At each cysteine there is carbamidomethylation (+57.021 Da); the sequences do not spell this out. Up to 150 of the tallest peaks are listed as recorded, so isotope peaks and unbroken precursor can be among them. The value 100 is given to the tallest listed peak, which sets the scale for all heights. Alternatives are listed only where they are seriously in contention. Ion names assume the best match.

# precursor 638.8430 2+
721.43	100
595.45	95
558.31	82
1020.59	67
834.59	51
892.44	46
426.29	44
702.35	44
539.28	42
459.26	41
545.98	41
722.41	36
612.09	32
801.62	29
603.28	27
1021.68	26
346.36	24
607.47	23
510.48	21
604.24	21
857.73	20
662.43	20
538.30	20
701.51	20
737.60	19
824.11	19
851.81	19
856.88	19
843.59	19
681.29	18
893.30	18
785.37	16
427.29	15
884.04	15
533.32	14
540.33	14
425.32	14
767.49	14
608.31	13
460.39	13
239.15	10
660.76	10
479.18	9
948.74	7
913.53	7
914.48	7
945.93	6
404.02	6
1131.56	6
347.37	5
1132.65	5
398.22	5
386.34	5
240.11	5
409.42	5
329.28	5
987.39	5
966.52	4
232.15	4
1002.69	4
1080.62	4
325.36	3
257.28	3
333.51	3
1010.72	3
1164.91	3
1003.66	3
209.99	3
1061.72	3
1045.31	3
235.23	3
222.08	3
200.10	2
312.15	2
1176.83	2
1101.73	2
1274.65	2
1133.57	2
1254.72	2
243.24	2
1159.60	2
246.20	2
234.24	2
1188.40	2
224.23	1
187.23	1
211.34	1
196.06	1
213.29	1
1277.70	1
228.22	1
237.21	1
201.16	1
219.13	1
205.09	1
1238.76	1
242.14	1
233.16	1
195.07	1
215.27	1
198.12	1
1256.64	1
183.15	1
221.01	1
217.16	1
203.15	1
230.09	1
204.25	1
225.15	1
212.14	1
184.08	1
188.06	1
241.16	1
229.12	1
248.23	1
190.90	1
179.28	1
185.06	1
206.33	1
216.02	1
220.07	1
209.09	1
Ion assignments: y2 at 232.15 | b2-18 at 239.15 | b2 at 257.28 | y3-17 at 329.28 | y3 at 346.36 | b3-18 at 425.32 | b3-17 at 426.29 | b3-17 13C at 427.29 | y4 at 459.26 | y4 13C at 460.39 | b4-18 at 538.30 | b4-17 at 539.28 | b4-17 13C at 540.33 | y5 at 558.31 | b5-17 at 702.35 | y6 at 721.43 | y6 13C at 722.41 | y7 at 834.59 | b7-18 at 913.53 | y8 at 1020.59 | y8 13C at 1021.68 | y9-17 at 1131.56 | y9-17 13C at 1132.65
Putative IDs:
* QQWLYVINGR, 99%
PTMs: none
Monoisotopic mass: 1275.6724 Da
Precursor mass error: -0.7 ppm
Matched intensity: 47%
Bond coverage: 7 of 9
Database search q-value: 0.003

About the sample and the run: The protein sample was treated with trypsin for digestion. The instrument was LTQ Orbitrap Velos. Expect fragment mass errors of up to 0.5 m/z.